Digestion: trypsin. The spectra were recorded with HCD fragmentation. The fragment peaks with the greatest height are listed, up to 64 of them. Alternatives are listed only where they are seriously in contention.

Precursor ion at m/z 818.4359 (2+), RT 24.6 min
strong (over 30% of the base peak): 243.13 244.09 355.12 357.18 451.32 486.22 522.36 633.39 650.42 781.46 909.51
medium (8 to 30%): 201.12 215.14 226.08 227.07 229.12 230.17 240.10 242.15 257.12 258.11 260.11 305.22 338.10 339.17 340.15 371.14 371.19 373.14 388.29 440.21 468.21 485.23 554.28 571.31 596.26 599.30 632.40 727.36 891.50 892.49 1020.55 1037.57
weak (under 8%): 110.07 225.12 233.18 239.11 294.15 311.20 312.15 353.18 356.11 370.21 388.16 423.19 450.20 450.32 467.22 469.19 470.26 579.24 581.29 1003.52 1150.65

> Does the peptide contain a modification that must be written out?
Yes, as follows: a TMTpro tag on K11.

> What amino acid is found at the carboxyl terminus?
Lysine (K)

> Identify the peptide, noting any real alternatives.
1. LEQDLQQMQAK(+304.21), confident, 99%

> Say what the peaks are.
internal DL-CO (201.12) | a2 (215.14) | b2-H2O (225.12) | internal DL (229.12) | internal EQ-H2O (240.10) | internal LQ (242.15) | b2 (243.13) | internal QD (244.09) | internal QQ (257.12) | internal EQ (258.11) | internal QM (260.11) | tag ion (305.22) | b3-H2O (353.18) | internal EQD-H2O (355.12) | internal QDL (357.18) | internal LQQ (370.21) | b3 (371.19) | internal EQD (373.14) | internal QQM (388.16) | y1 (451.32) | b4-H2O (468.21) | b4-NH3 (469.19) | internal QDLQ (485.23) | b4 (486.22) | y2 (522.36) | a5 (571.31) | b5-H2O (581.29) | b5 (599.30) | y3-H2O (632.40) | y3-NH3 (633.39) | y3 (650.42) | b6 (727.36) | y4 (781.46) | y5-NH3 (892.49) | y5 (909.51) | y6-NH3 (1020.55) | y6 (1037.57) | y7 (1150.65)